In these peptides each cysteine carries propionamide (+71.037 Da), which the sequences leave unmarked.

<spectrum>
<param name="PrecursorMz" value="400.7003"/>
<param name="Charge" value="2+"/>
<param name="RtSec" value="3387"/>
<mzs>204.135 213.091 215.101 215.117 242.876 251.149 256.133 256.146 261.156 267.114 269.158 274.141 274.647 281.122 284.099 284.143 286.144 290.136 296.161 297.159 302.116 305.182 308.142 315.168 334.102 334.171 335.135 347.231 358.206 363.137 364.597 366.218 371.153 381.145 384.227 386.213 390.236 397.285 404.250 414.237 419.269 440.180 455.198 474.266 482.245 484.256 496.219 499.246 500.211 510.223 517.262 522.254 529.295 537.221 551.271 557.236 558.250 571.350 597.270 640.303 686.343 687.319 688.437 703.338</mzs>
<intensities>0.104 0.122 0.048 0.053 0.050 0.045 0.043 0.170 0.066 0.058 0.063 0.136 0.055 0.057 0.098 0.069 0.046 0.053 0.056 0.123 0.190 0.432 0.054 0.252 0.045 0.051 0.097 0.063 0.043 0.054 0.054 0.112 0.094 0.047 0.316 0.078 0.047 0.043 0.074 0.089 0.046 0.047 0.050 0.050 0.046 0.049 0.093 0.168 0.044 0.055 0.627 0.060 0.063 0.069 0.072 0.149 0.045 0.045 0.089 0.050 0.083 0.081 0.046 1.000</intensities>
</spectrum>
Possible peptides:
1. PWDPTGK, fair
Assigned peaks: 204.135 -> y2; 256.146 -> a2; 284.143 -> b2; 302.116 -> int. WD; 305.182 -> y3; 384.227 -> y4-H2O; 496.219 -> b4; 499.246 -> y5-H2O; 500.211 -> int. WDPT; 517.262 -> y5; 597.270 -> b5; 703.338 -> y6

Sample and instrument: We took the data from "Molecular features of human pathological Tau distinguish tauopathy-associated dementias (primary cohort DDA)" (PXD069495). Sample origin: Homo sapiens. Proteolysis was carried out with trypsin. Tandem mass spectra were obtained on timsTOF Pro.